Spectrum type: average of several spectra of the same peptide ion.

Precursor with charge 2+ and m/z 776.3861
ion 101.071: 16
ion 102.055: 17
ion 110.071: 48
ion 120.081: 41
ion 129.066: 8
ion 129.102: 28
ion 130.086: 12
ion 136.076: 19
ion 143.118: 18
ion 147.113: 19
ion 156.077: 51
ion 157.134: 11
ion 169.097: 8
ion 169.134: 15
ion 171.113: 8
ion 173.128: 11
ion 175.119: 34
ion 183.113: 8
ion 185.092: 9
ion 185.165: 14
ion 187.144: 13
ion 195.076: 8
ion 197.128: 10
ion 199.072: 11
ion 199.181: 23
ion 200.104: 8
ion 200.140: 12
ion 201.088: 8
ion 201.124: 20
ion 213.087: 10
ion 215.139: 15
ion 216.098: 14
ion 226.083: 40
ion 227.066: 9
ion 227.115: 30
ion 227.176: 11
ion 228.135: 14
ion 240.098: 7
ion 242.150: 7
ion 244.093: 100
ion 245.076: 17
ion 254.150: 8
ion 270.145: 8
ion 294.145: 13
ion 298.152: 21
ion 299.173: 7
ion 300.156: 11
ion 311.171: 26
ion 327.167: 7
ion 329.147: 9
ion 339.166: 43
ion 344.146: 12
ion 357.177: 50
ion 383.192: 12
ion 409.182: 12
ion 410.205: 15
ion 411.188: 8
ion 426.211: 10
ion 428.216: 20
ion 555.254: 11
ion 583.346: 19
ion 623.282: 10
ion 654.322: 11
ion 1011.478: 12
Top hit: ENLALLDEVEQAAH, probability 99%
Molecular formula: C66H106N18O25 | Matched intensity: 57% | Bonds covered: 10 of 13 | From protein: UPF0231 protein YacL (yacL, P0A8E5) | Taxon: Escherichia coli
Identified fragments:
mz,ion
244.093,b2
156.077,y1
357.177,b3
110.071,immonium H
339.166,b3-H2O
226.083,b2-H2O
227.115,y2
199.181,internal LL-CO
298.152,y3
428.216,b4
102.055,a1
245.076,internal DE
101.071,immonium Q
410.205,b4-H2O
216.098,a2
228.135,internal NL
344.146,internal DEV
1011.478,y9
409.182,y4-NH3
200.140,internal NL-CO
555.254,y5
654.322,y6
227.176,internal LL
426.211,y4
227.066,b2-NH3
329.147,internal EQA
411.188,b4-NH3
200.104,internal QA
299.173,internal NLA

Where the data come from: The sample comes from Escherichia coli. The peptide ions were fragmented by HCD.